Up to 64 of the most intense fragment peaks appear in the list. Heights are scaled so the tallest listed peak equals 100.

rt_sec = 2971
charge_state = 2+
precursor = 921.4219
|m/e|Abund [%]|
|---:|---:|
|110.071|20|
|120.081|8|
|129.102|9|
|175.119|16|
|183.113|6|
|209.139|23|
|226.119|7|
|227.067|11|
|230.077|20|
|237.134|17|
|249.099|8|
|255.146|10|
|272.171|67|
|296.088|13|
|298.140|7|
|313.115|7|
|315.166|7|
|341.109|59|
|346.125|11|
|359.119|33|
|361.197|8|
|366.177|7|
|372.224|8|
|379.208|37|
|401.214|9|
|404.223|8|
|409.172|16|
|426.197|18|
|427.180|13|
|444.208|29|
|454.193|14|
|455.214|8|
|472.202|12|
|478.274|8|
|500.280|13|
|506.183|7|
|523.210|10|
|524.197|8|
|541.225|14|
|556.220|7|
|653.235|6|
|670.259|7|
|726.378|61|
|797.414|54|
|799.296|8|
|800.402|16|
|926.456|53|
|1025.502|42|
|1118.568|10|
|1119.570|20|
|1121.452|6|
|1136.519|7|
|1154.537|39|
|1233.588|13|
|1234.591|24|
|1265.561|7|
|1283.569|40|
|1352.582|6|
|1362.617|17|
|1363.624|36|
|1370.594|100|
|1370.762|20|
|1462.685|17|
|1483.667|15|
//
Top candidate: EN(+0.98)NISEEVEAPEVEPR (70%); else ENN(+0.98)ISEEVEAPEVEPR (30%)
Protein's organism: Homo sapiens
Measured neutral mass: 1840.829 Da
Annotation for the first candidate: 175.119 is y1, 227.067 is b2-18, 255.146 is y2-17, 272.171 is y2, 298.140 is EAP internal, 315.166 is NIS internal, 341.109 is b3-18, 346.125 is SEE internal, 359.119 is b3, 401.214 is y3, 427.180 is EAPE internal, 444.208 is a4, 454.193 is b4-18, 455.214 is y8-17(2+), 472.202 is b4, 500.280 is y4, 541.225 is b5-18, 726.378 is y6, 797.414 is y7, 926.456 is y8

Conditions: Sample source (organism): Homo sapiens. Conditions of this sample: clinical group: histologically normal; time: adult; material: ovary; extract: basic reversed-phase peptide fractionation; method: basic reversed-phase fractionation, LTQ Orbitrap Elite; fraction: 10. Proteins were cut into peptides with trypsin. Fragmentation by HCD.